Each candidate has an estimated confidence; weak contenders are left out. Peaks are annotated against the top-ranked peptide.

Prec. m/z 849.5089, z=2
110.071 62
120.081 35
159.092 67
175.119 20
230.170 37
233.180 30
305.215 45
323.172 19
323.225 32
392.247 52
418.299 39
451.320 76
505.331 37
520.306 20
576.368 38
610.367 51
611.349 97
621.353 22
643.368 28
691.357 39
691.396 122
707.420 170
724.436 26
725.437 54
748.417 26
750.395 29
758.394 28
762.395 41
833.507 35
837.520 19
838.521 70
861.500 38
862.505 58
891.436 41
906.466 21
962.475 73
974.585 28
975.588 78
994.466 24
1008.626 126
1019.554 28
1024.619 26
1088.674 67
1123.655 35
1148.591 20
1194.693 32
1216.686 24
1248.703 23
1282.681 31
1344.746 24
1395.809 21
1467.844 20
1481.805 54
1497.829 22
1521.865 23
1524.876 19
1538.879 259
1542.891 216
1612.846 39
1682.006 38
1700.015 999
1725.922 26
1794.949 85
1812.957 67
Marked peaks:
- b4, 691.396
- y2, 611.349
- y1, 451.320
- b1, 392.247
- tag ion, 305.215
- b3, 576.368
- b6, 861.500
- b2, 505.331
- a6, 833.507
- b7, 974.585
- y3, 724.436
- b5, 748.417
- y4, 837.520
Candidate sequences:
1. [TMTpro]-SLADGILLC[Carbamidomethyl]K[TMTpro] [99%]
Modifications: a TMTpro tag on the N-terminus, carbamidomethylation on C9 and a TMTpro tag on K10 | Monoisotopic mass: 1697.0043 Da | Precursor error: -0.6 ppm | Intensity explained: 15% | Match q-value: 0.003 | Organism: Rattus norvegicus | Measured neutral mass: 1697.003 Da

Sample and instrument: The specimen is from Rattus norvegicus. Conditions of this sample: material: hippocampus; time: aged (70 weeks old at start); tmt mix: ethanol gavage and water gavage rats; fraction: 13. Proteins were subjected to digestion with trypsin. These spectra were measured on Q Exactive HF.